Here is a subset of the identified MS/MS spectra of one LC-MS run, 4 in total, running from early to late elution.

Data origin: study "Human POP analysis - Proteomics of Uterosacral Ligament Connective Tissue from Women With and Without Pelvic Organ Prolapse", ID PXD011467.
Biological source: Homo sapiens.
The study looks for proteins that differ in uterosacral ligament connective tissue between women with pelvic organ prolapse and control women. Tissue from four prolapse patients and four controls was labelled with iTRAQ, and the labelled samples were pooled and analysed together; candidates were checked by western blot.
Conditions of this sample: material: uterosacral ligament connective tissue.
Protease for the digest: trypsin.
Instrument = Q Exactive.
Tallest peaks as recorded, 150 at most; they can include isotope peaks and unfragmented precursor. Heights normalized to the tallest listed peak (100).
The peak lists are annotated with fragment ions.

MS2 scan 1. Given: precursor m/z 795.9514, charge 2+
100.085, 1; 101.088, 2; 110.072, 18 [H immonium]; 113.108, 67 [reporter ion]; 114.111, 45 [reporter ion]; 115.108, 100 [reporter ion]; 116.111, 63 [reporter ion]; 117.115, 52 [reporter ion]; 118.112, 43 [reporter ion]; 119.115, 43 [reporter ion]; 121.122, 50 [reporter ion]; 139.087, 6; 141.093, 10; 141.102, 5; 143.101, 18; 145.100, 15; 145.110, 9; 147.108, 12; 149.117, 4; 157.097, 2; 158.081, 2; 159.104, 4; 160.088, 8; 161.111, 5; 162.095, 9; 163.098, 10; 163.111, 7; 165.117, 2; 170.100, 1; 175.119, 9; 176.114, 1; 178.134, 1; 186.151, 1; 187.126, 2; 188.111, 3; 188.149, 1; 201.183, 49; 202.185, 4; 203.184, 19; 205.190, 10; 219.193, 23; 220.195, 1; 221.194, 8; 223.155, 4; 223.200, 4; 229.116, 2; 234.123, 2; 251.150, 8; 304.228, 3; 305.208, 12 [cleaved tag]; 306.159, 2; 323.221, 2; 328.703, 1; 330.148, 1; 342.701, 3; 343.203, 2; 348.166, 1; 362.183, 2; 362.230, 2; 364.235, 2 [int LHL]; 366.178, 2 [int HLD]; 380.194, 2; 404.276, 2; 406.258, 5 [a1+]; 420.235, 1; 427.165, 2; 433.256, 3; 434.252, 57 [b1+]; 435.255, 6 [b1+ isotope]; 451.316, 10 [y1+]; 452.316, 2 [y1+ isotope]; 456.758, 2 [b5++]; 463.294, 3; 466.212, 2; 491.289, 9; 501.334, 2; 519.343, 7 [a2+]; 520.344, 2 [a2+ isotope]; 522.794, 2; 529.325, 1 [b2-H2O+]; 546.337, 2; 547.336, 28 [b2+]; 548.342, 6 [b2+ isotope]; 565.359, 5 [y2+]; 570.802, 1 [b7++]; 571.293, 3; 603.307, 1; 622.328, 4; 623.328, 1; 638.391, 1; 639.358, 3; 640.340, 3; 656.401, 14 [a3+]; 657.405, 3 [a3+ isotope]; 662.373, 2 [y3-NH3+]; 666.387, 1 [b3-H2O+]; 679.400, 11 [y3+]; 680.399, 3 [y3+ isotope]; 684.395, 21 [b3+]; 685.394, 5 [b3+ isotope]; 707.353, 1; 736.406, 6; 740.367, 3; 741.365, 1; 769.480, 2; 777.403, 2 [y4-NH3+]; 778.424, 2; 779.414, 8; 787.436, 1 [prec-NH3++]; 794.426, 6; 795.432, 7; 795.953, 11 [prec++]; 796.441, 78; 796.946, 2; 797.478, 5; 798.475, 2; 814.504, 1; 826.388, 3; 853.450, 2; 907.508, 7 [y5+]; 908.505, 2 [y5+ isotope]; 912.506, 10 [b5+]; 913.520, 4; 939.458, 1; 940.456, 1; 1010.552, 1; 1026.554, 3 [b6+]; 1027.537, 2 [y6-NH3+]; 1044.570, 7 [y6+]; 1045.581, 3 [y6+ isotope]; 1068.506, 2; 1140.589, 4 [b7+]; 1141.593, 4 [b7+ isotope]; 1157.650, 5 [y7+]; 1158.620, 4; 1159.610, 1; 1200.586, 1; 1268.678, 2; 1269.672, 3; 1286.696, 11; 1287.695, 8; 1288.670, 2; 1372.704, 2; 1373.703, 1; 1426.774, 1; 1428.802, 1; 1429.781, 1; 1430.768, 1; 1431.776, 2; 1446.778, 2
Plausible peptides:
1. (+304.21)-ELHLDNNK(+304.21) (almost certain, 99%)

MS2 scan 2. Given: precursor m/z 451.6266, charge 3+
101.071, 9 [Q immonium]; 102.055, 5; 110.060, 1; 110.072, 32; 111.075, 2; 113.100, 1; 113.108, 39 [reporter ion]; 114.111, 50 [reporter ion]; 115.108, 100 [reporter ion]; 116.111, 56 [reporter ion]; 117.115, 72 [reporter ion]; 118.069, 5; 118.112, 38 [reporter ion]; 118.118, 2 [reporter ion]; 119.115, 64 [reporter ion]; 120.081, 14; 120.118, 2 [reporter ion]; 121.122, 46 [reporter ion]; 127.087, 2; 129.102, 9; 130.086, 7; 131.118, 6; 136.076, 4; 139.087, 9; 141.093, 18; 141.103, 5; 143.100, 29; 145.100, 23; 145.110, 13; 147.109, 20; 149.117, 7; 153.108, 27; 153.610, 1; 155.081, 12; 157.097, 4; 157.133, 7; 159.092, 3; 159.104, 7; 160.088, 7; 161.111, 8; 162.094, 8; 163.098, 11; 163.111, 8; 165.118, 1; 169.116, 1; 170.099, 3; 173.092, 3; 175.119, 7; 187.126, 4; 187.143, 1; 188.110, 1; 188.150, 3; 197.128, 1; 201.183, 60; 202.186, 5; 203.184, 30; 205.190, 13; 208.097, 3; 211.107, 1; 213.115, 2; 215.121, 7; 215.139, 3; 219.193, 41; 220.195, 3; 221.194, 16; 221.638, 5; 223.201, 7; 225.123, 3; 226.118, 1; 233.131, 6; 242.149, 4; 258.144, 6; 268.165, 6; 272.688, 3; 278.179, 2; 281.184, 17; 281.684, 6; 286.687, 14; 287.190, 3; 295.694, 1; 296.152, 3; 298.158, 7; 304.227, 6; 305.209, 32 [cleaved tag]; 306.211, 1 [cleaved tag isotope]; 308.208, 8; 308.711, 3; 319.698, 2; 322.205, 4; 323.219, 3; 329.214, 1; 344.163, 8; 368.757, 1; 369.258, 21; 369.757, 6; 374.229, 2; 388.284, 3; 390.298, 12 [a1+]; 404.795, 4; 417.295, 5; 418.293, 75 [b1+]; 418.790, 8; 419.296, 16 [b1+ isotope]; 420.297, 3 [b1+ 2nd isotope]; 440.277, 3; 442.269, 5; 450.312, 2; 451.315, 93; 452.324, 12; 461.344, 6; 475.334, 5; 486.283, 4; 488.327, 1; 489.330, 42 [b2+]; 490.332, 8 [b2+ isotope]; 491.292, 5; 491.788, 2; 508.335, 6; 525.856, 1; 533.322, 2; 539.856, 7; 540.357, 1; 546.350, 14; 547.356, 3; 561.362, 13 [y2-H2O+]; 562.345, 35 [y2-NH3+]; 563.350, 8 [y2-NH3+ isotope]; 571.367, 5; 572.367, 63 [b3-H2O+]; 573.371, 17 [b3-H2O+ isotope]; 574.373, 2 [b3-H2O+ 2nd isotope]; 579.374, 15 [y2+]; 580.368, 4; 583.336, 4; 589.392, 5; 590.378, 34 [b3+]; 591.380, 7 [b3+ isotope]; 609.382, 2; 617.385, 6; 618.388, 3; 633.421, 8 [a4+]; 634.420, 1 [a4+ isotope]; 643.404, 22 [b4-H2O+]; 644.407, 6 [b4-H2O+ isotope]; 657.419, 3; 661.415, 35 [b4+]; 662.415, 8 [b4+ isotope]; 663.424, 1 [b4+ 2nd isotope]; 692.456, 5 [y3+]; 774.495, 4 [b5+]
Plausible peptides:
1. (+304.21)-LATALQK(+304.21) (almost certain, 98%)

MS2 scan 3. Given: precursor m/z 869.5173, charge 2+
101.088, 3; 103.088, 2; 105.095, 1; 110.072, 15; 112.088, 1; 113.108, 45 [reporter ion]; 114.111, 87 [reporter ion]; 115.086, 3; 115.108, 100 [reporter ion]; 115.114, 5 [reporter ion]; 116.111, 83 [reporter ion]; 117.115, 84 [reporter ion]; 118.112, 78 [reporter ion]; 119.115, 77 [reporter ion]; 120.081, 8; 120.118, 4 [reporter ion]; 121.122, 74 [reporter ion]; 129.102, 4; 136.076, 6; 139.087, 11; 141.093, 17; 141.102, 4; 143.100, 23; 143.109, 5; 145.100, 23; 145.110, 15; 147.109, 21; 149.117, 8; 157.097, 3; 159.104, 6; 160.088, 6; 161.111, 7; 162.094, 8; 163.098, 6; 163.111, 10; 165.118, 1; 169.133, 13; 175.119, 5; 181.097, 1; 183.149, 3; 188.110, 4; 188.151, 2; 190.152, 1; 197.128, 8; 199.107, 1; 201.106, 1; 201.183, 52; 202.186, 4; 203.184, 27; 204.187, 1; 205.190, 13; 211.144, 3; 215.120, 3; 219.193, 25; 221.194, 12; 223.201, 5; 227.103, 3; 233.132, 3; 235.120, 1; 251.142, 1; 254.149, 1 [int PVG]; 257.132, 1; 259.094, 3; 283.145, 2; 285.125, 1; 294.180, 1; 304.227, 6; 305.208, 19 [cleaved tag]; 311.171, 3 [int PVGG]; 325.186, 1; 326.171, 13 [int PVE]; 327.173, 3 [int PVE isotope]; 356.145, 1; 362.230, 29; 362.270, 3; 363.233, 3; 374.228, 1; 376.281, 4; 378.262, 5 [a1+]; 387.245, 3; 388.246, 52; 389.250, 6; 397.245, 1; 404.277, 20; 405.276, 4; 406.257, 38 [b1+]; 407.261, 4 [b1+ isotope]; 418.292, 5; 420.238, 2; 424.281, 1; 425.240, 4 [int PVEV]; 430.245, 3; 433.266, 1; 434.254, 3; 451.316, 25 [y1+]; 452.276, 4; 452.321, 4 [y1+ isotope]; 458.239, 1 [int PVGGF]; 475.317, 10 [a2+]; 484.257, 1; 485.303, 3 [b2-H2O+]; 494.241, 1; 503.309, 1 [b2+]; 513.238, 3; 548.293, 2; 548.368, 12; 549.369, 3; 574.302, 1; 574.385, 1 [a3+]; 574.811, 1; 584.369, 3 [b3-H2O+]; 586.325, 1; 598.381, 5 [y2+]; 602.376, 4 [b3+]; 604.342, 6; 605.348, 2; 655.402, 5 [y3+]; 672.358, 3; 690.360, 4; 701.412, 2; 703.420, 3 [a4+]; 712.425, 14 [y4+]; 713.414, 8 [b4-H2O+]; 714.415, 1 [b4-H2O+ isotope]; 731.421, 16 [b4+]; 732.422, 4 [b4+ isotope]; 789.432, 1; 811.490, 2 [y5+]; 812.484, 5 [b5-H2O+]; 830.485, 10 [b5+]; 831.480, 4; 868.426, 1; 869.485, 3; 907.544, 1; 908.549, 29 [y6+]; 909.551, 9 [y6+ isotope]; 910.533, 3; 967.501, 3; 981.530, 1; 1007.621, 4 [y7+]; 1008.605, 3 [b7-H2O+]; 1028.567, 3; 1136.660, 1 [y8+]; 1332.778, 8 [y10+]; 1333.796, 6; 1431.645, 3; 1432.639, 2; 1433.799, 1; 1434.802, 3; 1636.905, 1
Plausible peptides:
1. (+304.21)-TPVEVPVGGFK(+304.21) (almost certain, 99%)

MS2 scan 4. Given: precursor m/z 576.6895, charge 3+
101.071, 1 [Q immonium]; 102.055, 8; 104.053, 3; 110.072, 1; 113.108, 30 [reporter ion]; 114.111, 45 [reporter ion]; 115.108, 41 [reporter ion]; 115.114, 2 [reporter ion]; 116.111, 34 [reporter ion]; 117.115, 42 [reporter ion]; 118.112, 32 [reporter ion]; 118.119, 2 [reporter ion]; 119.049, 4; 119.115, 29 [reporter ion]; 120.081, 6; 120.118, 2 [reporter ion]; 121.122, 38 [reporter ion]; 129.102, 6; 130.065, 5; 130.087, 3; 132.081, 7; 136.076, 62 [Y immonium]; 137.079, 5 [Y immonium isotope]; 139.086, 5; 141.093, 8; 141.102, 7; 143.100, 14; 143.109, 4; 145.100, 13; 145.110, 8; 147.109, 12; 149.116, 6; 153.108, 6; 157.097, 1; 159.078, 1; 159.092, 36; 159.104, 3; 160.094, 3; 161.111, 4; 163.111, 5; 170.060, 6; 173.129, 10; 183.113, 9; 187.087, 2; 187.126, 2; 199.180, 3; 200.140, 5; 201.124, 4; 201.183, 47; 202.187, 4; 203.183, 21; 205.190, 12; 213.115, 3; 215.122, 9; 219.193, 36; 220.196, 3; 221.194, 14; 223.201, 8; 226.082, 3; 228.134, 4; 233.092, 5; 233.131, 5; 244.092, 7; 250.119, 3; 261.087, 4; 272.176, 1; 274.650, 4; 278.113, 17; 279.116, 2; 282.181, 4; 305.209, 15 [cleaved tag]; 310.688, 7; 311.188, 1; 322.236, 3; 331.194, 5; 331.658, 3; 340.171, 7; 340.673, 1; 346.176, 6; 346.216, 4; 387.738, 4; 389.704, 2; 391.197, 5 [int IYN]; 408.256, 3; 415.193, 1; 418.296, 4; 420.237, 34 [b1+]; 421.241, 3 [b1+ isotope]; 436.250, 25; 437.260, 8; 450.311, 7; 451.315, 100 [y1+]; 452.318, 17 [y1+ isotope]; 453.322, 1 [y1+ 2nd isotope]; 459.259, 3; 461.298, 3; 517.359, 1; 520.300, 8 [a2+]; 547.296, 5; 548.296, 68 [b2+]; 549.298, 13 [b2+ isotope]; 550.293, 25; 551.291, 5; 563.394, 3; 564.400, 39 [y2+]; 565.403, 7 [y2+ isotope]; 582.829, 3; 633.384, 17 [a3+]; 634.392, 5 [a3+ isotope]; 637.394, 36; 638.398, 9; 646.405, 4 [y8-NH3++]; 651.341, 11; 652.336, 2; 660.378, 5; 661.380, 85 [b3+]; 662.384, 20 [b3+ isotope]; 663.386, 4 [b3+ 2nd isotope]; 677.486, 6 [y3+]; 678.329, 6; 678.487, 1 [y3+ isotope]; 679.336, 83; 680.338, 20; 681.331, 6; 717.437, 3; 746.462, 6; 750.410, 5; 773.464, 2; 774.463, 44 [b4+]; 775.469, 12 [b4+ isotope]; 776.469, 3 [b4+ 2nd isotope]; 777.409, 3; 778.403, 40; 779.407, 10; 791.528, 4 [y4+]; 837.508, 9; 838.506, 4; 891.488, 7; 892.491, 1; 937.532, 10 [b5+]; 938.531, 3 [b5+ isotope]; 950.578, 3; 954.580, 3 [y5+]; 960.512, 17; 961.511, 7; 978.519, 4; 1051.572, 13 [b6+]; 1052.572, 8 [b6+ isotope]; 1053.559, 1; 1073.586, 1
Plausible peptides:
1. (+304.21)-DQLIYNLLK(+304.21) (almost certain, 99%)
Probable second peptide in the scan: (+304.21)-MNEVISLWK(+304.21) [z=3] - 550.293 b2+, 637.394 y2+, 679.336 b3+, 778.403 b4+, 837.508 y4+, 891.488 b5+, 978.519 b6+